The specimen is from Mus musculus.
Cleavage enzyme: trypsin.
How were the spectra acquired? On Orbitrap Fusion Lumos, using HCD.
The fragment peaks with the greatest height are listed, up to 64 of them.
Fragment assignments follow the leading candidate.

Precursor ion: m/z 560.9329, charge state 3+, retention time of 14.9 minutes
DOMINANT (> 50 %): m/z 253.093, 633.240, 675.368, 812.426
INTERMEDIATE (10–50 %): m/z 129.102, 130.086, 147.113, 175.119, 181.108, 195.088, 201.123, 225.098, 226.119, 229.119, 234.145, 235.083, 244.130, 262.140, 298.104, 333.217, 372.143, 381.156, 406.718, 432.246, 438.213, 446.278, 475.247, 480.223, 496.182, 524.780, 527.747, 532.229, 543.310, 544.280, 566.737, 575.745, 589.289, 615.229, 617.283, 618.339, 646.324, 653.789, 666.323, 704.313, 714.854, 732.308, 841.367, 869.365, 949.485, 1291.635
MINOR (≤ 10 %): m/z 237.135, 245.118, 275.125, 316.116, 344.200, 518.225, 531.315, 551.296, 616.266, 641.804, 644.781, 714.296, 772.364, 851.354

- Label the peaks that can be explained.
  147.11 [y1 +K] | 262.14 [y2 +D] | 432.25 [y4 +GL] | 531.32 [y5 +V] | 675.37 [y7 +GS] | 812.43 [y8 +H] | 406.72 [y8(2+)] | 949.49 [y9 +H] | 475.25 [y9(2+)] | 524.78 [y10(2+) +V] | 1291.64 [y13 +GAD] | 646.32 [y13(2+)] | 714.85 [y14(2+) +H] | 772.36 [y15(2+) +D] | 253.09 [b2 +HD] | 633.24 [b6] | 732.31 [b7 +V] | 869.37 [b8 +H] | 532.23 [b10(2+) +HG] | 575.75 [b11(2+) +S] | 653.79 [b13(2+) +VG] | 129.10 [y1-H2O] | 130.09 [y1-NH3] | 244.13 [y2-H2O] | 235.08 [b2-H2O] | 372.14 [b3-H2O] | 615.23 [b6-H2O] | 714.30 [b7-H2O] | 851.35 [b8-H2O] | 566.74 [b11-H2O(2+)] | 616.27 [b12-H2O(2+)] | 644.78 [b13-H2O(2+)] | 225.10 [a2] | 704.31 [a7] | 841.37 [a8] | 195.09 [HG internal] | 201.12 [LD-CO internal] | 229.12 [LD internal] | 237.14 [VH internal] | 275.13 [HH internal]

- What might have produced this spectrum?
  HDHGADVHHGSVGLDK
Probability: 0.99

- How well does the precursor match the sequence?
  The mass error is +0.3 ppm, as the calculated m/z is 560.9328.

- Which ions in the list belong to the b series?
  b2, b6, b7, b8, b10, b11 and b13.

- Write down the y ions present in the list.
  y1, y2, y4, y5, y7, y8, y9, y10, y13, y14 and y15.